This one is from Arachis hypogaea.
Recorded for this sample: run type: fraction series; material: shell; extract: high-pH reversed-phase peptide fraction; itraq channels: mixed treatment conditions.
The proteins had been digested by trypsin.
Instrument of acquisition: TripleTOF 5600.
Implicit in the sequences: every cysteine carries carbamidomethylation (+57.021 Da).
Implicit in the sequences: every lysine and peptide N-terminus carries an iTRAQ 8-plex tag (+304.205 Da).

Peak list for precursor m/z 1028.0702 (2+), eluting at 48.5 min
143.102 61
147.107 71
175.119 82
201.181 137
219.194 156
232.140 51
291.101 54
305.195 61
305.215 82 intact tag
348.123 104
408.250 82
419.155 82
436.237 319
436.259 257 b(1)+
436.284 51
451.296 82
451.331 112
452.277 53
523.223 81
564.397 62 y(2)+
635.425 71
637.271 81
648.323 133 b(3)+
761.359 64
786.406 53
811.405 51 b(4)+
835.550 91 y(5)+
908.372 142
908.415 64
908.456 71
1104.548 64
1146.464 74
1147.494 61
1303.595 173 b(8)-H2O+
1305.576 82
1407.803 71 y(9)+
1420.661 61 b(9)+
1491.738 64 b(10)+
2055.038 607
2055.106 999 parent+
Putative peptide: MPDYFFDTVALK - 0.99
Chemical formula: C83[13C]14H147N19[15N]2O25S
Calculated monoisotopic mass: 2054.1008 Da
Matched intensity: 40%
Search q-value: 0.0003
Protein match: Puromycin-sensitive aminopeptidase (Ahy_A03g012627, A0A445DU18)
Location: 108-119
Precursor neutral mass: 2054.126 Da
Residues the ladder does not order: P2-D3, F5-D7, T8-V9, L11-K12